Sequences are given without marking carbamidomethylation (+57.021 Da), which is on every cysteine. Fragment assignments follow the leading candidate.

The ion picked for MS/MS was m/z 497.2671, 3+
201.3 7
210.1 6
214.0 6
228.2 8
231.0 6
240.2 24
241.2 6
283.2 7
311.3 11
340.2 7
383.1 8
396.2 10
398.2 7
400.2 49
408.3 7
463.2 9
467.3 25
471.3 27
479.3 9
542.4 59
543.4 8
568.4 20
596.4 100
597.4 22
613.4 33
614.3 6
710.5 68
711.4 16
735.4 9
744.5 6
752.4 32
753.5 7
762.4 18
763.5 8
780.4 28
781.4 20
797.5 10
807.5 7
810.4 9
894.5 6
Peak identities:
400.2  y4
471.3  y5 +A
542.4  y6 +A
613.4  y7 +A
710.5  y8 +P
797.5  y9 +S
894.5  y10 +P
228.2  b2 +RA
396.2  b4 +PA
467.3  b5 +A
596.4  b6 +E
780.4  b8 +PS
762.4  b8-H2O
568.4  a6
543.4  y6 isotope
597.4  b6 isotope
614.3  y7 isotope
711.4  y8 isotope
763.5  b8-H2O isotope
Likeliest peptide: RAPAAEPSPAAAPAGR - 99%
Modifications: none; Molecular formula: C63H104N22O20; Theoretical neutral mass: 1488.7797 Da; Explained intensity: 71%; Bonds covered: 10 of 15; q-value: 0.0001; From protein: Mitogen-activated protein kinase kinase kinase 1 (MAP3K1, Q13233); Neutral mass: 1488.779 Da; Residues whose order the peaks leave open: R1-A2, P3-A4, P13-R16

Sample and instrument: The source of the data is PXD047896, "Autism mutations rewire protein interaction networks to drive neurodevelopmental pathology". The sample is from Homo sapiens. Sample details: method: Orbitrap Fusion Lumos, label-free. The protease used was trypsin. Fragmentation: HCD. Low-resolution MS/MS; allow 0.5 m/z on fragment masses.